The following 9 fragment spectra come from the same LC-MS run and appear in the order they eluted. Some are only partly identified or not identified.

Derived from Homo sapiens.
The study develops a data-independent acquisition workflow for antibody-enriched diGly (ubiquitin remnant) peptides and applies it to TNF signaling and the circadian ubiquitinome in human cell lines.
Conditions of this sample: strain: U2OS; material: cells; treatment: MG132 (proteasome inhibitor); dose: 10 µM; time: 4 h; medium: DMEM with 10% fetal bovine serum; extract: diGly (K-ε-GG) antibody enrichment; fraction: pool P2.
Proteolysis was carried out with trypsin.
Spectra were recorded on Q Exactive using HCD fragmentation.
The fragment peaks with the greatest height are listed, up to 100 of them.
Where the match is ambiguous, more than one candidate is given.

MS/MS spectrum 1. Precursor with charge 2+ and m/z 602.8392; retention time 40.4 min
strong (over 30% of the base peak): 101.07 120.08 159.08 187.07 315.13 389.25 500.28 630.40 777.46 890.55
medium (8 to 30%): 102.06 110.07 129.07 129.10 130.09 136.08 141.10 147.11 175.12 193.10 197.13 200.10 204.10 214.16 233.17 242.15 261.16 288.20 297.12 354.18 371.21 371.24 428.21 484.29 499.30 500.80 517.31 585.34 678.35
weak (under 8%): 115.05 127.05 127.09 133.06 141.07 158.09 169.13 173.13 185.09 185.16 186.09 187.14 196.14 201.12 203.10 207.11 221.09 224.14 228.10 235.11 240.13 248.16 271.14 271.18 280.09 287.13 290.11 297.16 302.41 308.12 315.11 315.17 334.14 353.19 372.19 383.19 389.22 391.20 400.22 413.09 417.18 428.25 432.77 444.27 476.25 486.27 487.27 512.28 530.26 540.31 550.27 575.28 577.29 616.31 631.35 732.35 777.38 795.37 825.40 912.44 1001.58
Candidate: DAQIFIQK[+114.0429]K, 50%; DAQLFIQK[+114.0429]K, 50%
Leucine and isoleucine cannot be told apart here.
What each peak is under the best match: imm. Q (101.07) | b3 (315.13) | y5 (777.46) | b2 (187.07) | a2 (159.08) | imm. F (120.08) | y2 (389.25) | y4 (630.40) | y3-NH3 (500.28) | y6 (890.55) | y3 (517.31) | y3-H2O (499.30) | y1 (147.11) | y1-H2O (129.10) | b4 (428.21) | int(IF) (261.16) | int(QI-CO) (214.16) | y2-H2O (371.24) | b3-H2O (297.12) | int(AQ) (200.10) | int(IQK[+114.0429]) (484.29) | int(QI) (242.15) | int(IF-CO) (233.17) | int(QK[+114.0429]) (371.21) | y1-NH3 (130.09) | int(QIF) (389.22) | b5 (575.28) | int(FIQK[+114.0429]) (631.35) | a4 (400.22) | a3 (287.13) | y7-NH3 (1001.58)

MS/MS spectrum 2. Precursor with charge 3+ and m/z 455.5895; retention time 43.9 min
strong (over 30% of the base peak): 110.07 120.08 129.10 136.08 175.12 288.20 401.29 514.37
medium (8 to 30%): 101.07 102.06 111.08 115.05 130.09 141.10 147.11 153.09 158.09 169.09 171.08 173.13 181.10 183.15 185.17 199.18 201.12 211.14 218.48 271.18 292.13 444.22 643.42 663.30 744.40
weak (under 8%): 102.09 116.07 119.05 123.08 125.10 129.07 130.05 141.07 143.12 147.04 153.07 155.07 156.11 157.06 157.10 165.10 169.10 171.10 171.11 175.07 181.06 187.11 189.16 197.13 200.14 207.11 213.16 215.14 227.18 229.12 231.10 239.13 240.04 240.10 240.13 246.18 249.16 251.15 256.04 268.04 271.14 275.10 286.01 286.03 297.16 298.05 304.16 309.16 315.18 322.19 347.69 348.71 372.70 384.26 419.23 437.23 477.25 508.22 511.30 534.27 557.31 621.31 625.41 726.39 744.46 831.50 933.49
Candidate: YQK[+114.0429]STELLIR, 99%
Mods: a diglycine remnant of ubiquitin on K3
Elemental formula: C60H101N17O19
Theoretical neutral mass: 1363.7460 Da
What each peak is: imm. Y (136.08) | y3 (401.29) | y1 (175.12) | y4 (514.37) | y2 (288.20) | imm. E (102.06) | b2 (292.13) | y5 (643.42) | y1-NH3 (158.09) | imm. Q (101.07) | y2-NH3 (271.18) | b3 (534.27) | y5-H2O (625.41) | y6 (744.46) | y7 (831.50) | b2-NH3 (275.10) | b4 (621.31) | y3-NH3 (384.26)

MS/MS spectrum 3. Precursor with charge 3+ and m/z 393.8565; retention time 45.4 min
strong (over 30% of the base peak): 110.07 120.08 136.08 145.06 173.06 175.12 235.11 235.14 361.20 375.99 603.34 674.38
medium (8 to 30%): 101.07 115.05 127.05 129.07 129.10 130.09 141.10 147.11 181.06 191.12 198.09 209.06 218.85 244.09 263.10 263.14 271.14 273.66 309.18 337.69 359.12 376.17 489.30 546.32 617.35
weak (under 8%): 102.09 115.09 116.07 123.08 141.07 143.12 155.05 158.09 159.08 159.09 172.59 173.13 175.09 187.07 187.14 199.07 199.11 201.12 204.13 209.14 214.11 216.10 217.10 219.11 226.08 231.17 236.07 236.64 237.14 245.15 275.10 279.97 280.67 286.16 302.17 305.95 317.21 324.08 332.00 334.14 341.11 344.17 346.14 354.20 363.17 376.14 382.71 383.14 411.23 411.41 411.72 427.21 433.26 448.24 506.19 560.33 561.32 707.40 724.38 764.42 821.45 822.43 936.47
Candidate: DGADFAK[+114.0429]WR, 99%
Mods: a diglycine remnant of ubiquitin on K7
Elemental formula: C52H74N16O16
Theoretical neutral mass: 1178.5469 Da
What each peak is: imm. F (120.08) | y2 (361.20) | b2 (173.06) | int(DF-CO) (235.11) | y1 (175.12) | y3 (603.34) | y4 (674.38) | a2 (145.06) | b3 (244.09) | int(DF) (263.10) | int(GA) (129.07) | int(FA-CO) (191.12) | b4 (359.12) | int(GA-CO) (101.07) | y4++ (337.69) | int(FA) (219.11) | b3-H2O (226.08) | y5 (821.45) | imm. W (159.09) | y2-NH3 (344.17) | int(AD-CO) (159.08) | int(ADF) (334.14) | y1-NH3 (158.09) | y5++ (411.23) | int(AD) (187.07) | a3 (216.10) | b4-H2O (341.11) | b2-H2O (155.05) | y3++ (302.17) | y2-NH3++ (172.59) | b5 (506.19) | y6 (936.47)

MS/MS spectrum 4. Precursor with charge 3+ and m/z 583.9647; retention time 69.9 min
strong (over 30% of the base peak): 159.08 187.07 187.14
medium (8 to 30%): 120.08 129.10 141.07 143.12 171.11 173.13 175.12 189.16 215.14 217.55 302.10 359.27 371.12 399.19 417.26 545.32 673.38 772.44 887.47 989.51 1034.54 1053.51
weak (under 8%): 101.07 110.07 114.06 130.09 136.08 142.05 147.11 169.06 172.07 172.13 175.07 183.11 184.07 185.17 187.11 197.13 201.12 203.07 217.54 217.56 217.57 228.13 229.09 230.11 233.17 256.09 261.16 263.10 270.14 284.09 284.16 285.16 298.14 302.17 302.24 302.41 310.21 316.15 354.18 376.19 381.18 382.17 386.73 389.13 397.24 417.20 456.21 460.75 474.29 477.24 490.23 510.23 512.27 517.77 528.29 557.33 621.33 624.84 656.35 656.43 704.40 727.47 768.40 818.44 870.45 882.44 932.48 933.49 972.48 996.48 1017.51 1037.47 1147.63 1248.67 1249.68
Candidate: DADSITLFDVQQK[+114.0429]R, 99%
Mods: a diglycine remnant of ubiquitin on K13
Elemental formula: C74H120N22O27
Theoretical neutral mass: 1748.8693 Da
What each peak is: a2 (159.08) | b2 (187.07) | int(IT-CO) (187.14) | int(IT) (215.14) | y6 (887.47) | y7 (1034.54) | imm. F (120.08) | y4 (673.38) | y3 (545.32) | y5 (772.44) | y1 (175.12) | b3 (302.10) | int(SI-CO) (173.13) | b4-H2O (371.12) | y2 (417.26) | int(SI) (201.12) | int(DSI-H2O) (298.14) | int(DS) (203.07) | b4 (389.13) | int(IT-H2O) (197.13) | imm. Q (101.07) | int(DSIT) (417.20) | int(LF-CO) (233.17) | y7++ (517.77) | int(SIT-H2O) (284.16) | y8 (1147.63) | int(SIT) (302.17) | y9 M+1 (1249.68) | int(LFD) (376.19) | int(FD) (263.10) | y9 (1248.67) | int(TLFD) (477.24) | int(DS-CO) (175.07) | y9++ (624.84) | y6-NH3 (870.45) | int(LF) (261.16) | b3-H2O (284.09) | y5++ (386.73) | y4-NH3 (656.35) | y7-NH3 (1017.51) | int(VQ) (228.13) | int(DSI) (316.15) | int(FDVQ) (490.23) | y3-NH3 (528.29) | int(SI-H2O) (183.11) | b2-H2O (169.06)

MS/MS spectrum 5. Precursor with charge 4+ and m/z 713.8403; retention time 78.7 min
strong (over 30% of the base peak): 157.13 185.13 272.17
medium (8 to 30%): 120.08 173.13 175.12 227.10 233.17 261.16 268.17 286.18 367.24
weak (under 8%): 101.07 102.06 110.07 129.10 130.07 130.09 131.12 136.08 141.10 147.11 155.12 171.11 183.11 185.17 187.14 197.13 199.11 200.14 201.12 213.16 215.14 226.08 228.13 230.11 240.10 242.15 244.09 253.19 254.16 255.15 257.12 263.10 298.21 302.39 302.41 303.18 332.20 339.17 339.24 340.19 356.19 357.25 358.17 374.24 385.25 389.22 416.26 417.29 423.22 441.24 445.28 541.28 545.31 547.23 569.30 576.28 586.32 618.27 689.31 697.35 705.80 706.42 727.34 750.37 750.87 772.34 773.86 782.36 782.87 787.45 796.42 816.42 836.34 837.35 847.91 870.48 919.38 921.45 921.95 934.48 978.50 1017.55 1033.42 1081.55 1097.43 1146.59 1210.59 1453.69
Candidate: ALTVPELTQQVFDAK[+114.0429]NM[+15.9949]M[+15.9949]AAC[+57.0215]DPR, 90%
Mods: a diglycine remnant of ubiquitin on K15, oxidation on M17, oxidation on M18 and carbamidomethylation on C21
Elemental formula: C119H194N34O41S3
Theoretical neutral mass: 2851.3303 Da
What each peak is: y2 (272.17) | b2 (185.13) | a2 (157.13) | b3-H2O (268.17) | imm. F (120.08) | y1 (175.12) | b3 (286.18) | int(PE) (227.10) | b4-H2O (367.24) | int(TV-CO) (173.13) | imm. Q (101.07) | int(PEL) (340.19) | int(PELTQQ) (697.35) | y5 (618.27) | int(PE-CO) (199.11) | int(LT-CO) (187.14) | int(TV) (201.12) | y6 (689.31) | int(LT) (215.14) | y2-NH3 (255.15) | y4 (547.23) | int(VP) (197.13) | int(TQ) (230.11) | int(QV-CO) (200.14) | int(PELTQ) (569.30) | int(PELT) (441.24) | int(TV-H2O) (183.11) | int(TQQ) (358.17) | y7 (836.34) | y2-H2O (254.16) | y9-CH4SO (1033.42) | int(FDAK[+114.0429]) (576.28) | b7-H2O (706.42) | imm. E (102.06) | int(QQ) (257.12) | int(FD) (263.10) | int(QQV) (356.19) | b4 (385.25) | int(QV) (228.13) | y9 (1097.43) | y8-CH4SO (919.38) | y11++ (705.80) | y7-CH4SO (772.34) | a4 (357.25)

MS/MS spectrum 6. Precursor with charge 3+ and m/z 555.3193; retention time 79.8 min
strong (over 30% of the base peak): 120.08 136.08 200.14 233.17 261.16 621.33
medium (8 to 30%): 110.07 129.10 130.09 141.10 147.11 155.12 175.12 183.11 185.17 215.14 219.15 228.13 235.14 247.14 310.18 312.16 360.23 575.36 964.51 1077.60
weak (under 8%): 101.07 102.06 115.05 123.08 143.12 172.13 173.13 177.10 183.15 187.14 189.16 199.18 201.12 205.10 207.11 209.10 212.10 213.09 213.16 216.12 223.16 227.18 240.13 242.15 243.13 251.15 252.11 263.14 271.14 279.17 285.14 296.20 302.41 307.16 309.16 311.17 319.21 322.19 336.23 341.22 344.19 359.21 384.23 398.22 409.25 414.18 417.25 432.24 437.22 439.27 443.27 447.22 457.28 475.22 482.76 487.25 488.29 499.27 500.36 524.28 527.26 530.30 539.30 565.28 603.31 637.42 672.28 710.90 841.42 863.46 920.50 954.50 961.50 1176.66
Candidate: NILFVITK[+114.0429]PDVYK, 99%
Mods: a diglycine remnant of ubiquitin on K8
Elemental formula: C79H126N18O21
Theoretical neutral mass: 1662.9345 Da
What each peak is: a2 (200.14) | imm. F (120.08) | y5 (621.33) | int(LF) (261.16) | imm. Y (136.08) | int(LF-CO) (233.17) | b2 (228.13) | y1-H2O (129.10) | int(FV-CO) (219.15) | y1 (147.11) | int(PDV) (312.16) | y7 (964.51) | int(VY-CO) (235.14) | int(VI-CO) (185.17) | int(IT) (215.14) | y2 (310.18) | int(LFV) (360.23) | int(FV) (247.14) | y8 (1077.60) | y1-NH3 (130.09) | int(PD) (213.09) | b3 (341.22) | y3 (409.25) | int(TK[+114.0429]) (344.19) | y6 (863.46) | int(VI) (213.16) | y7++ (482.76) | int(IT-CO) (187.14) | int(PDVY) (475.22) | int(IL-CO) (199.18) | int(IL) (227.18) | y4 (524.28) | y6++ (432.24) | y8++ (539.30) | int(ITK[+114.0429]) (457.28) | y5++ (311.17) | int(ITK[+114.0429]-H2O) (439.27) | y9 (1176.66) | y8-H2O++ (530.30) | y5-H2O (603.31) | int(VY) (263.14) | b4 (488.29)
Further peaks fit a co-eluting peptide: HNSFADFLQAHLHTADLER, charge 4, m/z 556.27; its peaks: y1 (175.12) | b2 (252.11) | y3 (417.25) | b6 (672.28) | y7 (841.42) | y8 (954.50)

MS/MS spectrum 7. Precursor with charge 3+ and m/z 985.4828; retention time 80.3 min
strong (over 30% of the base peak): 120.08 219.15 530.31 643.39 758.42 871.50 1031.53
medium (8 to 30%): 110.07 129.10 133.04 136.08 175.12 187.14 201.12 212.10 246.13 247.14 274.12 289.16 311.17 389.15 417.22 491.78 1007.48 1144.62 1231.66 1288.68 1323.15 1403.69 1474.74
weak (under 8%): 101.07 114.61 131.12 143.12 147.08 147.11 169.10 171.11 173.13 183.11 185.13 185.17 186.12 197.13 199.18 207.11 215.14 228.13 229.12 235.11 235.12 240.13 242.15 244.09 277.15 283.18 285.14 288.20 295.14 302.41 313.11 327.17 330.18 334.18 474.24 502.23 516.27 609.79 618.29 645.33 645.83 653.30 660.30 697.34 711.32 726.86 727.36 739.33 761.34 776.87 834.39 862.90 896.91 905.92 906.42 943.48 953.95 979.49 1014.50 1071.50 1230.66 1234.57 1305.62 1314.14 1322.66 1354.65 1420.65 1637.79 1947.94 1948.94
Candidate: FVSK[+114.0429]M[+15.9949]FHPNVYADGSIC[+57.0215]LDILQNR, 99%
Mods: a diglycine remnant of ubiquitin on K4, oxidation on M5 and carbamidomethylation on C17
Elemental formula: C130H200N36O39S2
Theoretical neutral mass: 2953.4215 Da
What each peak is: a2 (219.15) | imm. F (120.08) | y8 (1031.53) | y6 (758.42) | y4 (530.31) | y5 (643.39) | y7 (871.50) | b2 (247.14) | y3 (417.22) | imm. Y (136.08) | y11 (1288.68) | int(PN) (212.10) | y1 (175.12) | y9 (1144.62) | imm. H (110.07) | y2 (289.16) | int(PNV) (311.17) | y22-CH4SO++ M+1 (1323.15) | int(IC[+57.0215]-CO) (246.13) | b7 (1007.48) | y12 (1403.69) | int(IC[+57.0215]) (274.12) | y10 (1231.66) | int(SI) (201.12) | y13 (1474.74) | int(C[+57.0215]LD) (389.15) | imm. C(cam) (133.04) | y22++ (1354.65) | b7-CH4SO (943.48) | y8++ (516.27) | y22-CH4SO++ (1322.66) | b15++ M+1 (906.42) | int(SI-CO) (173.13) | int(PNVYAD) (660.30) | int(PNVY) (474.24) | int(LQ) (242.15) | b15-H2O++ (896.91) | int(SI-H2O) (183.11) | int(LD) (229.12) | y14 (1637.79) | b9++ (609.79) | int(IC[+57.0215]LD) (502.23) | imm. Q (101.07) | b15++ (905.92) | int(YA) (235.11) | y8-NH3 (1014.50) | b3 (334.18) | int(HP) (235.12) | int(SK[+114.0429]) (330.18) | a7 (979.49) | int(FH) (285.14) | int(ADG) (244.09) | b16-NH3++ (953.95) | int(YA-CO) (207.11)

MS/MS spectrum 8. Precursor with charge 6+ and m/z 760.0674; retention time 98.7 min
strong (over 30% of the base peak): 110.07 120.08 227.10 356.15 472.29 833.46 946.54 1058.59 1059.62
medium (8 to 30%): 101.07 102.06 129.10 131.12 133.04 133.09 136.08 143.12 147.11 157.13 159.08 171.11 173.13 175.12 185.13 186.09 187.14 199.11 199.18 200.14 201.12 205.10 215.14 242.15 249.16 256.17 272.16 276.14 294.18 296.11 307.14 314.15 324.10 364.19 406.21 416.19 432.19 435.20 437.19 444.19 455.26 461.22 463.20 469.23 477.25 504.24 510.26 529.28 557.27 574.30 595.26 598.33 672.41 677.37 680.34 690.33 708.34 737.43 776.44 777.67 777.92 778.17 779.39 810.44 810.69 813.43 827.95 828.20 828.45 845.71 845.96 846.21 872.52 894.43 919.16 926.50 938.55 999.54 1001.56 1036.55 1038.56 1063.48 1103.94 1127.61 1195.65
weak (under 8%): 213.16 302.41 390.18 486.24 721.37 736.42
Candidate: TGLC[+57.0215]YLPEELAALQK[+114.0429]LEHLSVSHNNLTTLHGELSSLPSLR, 90%
Mods: carbamidomethylation on C4 and a diglycine remnant of ubiquitin on K15
Elemental formula: C199H324N56O64S
Theoretical neutral mass: 4554.3541 Da
What each peak is: imm. H (110.07) | int(PEE) (356.15) | y4 (472.29) | y10 (1058.59) | b6 (708.34) | imm. Y (136.08) | y11++ (598.33) | y8 (872.52) | b5 (595.26) | int(LPEE) (469.23) | y1 (175.12) | imm. E (102.06) | b2 (159.08) | imm. C(cam) (133.04) | b9 (1063.48) | int(LC[+57.0215]Y) (437.19) | int(LAA) (256.17) | b6-H2O (690.33) | y6 (672.41) | b3 (272.16) | y11 (1195.65) | y26+++ (999.54) | a6 (680.34) | imm. Q (101.07) | b4 (432.19) | y4-NH3 (455.26) | y17++ (926.50) | y9 (1001.56)
Further peaks fit a co-eluting peptide: FGANAILGVSLAVC[+57.0215]K, charge 2, m/z 760.42; its peaks: y1 (147.11) | b2 (205.10) | b3 (276.14) | y2 (307.14) | b4 (390.18) | y3 (406.21) | b5 (461.22) | y4 (477.25) | b6 (574.30) | y6 (677.37) | y7 (776.44) | y8 (833.46) | y9 (946.54) | y10 (1059.62)

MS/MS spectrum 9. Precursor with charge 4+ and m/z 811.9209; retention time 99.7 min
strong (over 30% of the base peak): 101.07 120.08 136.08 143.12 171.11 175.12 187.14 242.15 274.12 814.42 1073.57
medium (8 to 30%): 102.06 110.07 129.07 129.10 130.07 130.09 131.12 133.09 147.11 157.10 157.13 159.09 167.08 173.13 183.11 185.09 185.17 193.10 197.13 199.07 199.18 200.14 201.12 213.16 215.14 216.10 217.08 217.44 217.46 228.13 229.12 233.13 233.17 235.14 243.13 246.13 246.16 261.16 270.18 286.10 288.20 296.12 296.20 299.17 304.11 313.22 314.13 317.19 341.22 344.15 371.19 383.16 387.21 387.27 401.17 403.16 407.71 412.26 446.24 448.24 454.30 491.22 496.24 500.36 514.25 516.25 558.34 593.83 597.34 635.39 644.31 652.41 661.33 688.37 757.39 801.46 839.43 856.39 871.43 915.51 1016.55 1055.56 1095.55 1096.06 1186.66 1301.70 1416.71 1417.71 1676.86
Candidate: LC[+57.0215]LEQLGLQPSESIFLDDLGTNLK[+114.0429]EAAR, 99%
Mods: carbamidomethylation on C2 and a diglycine remnant of ubiquitin on K24
Elemental formula: C140H230N38O48S
Theoretical neutral mass: 3243.6445 Da
What each peak is: imm. F (120.08) | imm. Q (101.07) | y1 (175.12) | b2 (274.12) | y9 (1073.57) | b7 (814.42) | int(PSE-H2O) (296.12) | y4 (446.24) | b5 (644.31) | int(PSES) (401.17) | y5 (688.37) | int(PSE) (314.13) | y12 M+1 (1417.71) | y3 (317.19) | y19++ M+1 (1096.06) | b3 (387.21) | int(C[+57.0215]LE) (403.16) | y12 (1416.71) | y7 (915.51) | int(QLG) (299.17) | y10 (1186.66) | y2 (246.16) | y6 (801.46) | imm. E (102.06) | int(LEQ) (371.19) | int(LDD) (344.15) | a2 (246.13) | int(FLDD) (491.22) | y11 (1301.70) | y8 (1016.55) | y19++ (1095.55) | int(QLGL) (412.26) | b4 (516.25) | int(SES-H2O) (286.10) | b9 (1055.56) | y10++ (593.83) | y14 (1676.86) | int(PSESI) (514.25) | b6 (757.39) | int(SES) (304.11)